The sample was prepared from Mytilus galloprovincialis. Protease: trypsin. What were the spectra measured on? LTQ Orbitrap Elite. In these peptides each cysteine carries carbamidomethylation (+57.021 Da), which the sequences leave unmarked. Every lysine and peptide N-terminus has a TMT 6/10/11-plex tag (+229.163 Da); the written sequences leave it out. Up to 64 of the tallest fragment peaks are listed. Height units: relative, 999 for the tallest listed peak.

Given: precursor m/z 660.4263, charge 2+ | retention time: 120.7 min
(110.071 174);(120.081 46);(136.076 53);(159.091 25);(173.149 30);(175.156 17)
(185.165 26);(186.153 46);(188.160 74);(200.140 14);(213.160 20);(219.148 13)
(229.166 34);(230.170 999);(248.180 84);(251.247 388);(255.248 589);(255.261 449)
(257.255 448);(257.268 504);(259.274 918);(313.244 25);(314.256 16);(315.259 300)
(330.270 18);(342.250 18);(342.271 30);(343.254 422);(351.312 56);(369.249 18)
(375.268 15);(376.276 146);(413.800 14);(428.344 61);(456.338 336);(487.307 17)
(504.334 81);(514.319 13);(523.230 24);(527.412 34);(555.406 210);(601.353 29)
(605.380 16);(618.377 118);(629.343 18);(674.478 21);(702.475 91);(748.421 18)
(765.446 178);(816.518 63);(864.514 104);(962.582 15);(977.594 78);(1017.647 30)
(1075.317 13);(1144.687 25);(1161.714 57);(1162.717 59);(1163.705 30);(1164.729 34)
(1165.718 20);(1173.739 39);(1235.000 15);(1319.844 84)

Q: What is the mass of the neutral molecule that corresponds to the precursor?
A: With 1.00728 as the proton mass, (m/z − 1.00728) × 2 = 1318.838 Da.

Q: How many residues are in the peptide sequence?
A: It has 7 residues.

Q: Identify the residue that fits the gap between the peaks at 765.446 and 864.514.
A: The distance between the peaks is 99.068, which fits the residue mass of valine (V), 99.068.

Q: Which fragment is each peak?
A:
tag ion: 230.17
b1: 343.25
b2: 456.34
a1: 315.26
b3: 555.41
y4: 765.45
y1: 376.28
y3: 618.38
y5: 864.51
b4: 702.48
parent: 1319.84
y2: 504.33
y6: 977.59
b5: 816.52
a2: 428.34
Imm-F: 120.08
a3: 527.41
y3-NH3: 601.35
a4: 674.48
y4-NH3: 748.42
y2-NH3: 487.31

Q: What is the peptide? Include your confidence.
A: IIVFNQK
ID confidence: 99%

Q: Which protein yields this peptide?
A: Carboxypeptidase Q (MGAL_10B078938, A0A8B6G952), residues 168 to 174.

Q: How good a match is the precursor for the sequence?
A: A theoretical m/z of 660.4262 puts the error at +0.1 ppm.

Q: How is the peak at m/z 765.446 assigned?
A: The signal at m/z 765.446 corresponds to y4, namely the last 4 residues (FNQK), charge 1+.

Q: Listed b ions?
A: b1, b2, b3, b4 and b5.